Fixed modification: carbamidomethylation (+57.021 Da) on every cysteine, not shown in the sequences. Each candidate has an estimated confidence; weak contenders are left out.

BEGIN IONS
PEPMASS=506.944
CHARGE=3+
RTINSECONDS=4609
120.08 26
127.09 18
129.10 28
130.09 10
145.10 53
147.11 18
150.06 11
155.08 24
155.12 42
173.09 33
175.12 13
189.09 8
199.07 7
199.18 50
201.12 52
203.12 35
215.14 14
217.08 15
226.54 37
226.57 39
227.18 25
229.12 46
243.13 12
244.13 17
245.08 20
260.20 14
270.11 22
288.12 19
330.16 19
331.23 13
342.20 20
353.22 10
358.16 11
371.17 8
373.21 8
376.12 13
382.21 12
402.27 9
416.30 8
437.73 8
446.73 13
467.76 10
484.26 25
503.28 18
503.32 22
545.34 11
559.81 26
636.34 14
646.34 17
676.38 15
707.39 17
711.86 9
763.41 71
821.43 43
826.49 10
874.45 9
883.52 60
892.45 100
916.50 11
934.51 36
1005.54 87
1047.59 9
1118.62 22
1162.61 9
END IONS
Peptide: ATDIILESMEKLR [very high, 99%]
Molecular formula: C65H115N17O22S; Calculated mass: 1517.8123 Da; Share of listed intensity explained: 40%; Cleavages seen: 10 of 12; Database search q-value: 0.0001; From protein: Adenylosuccinate lyase (Ferpe_1988, H9UEU3); Protein positions: 109-121; Observed mass: 1517.810 Da; Order not shown by the fragments: A1-T2, K11-L12
Fragment matches:
145.10: a2
155.08: b2-H2O
173.09: b2
175.12: y1
270.11: b3-H2O
288.12: b3
330.16: int. TDI
342.20: int. DII
373.21: y6-H2O++
382.21: y6++
416.30: y3
437.73: y7-H2O++
446.73: y7++
503.28: y8++
545.34: y4
559.81: y9++
676.38: y5
763.41: y6
874.45: y7-H2O
892.45: y7
1005.54: y8
1118.62: y9
Looks chimeric with: VMEDILNAFREGK/3 at m/z 507.93, with y1 147.11, y5 636.34, y6 707.39, y7 821.43, y8 934.51, y9 1047.59

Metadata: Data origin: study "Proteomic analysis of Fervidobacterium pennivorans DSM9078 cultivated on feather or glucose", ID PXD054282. Species of origin: Fervidobacterium pennivorans DSM 9078. Sample conditions: strain: DSM 9078; genome: CP003260. The digesting enzyme was trypsin. Instrument = Orbitrap Exploris 480.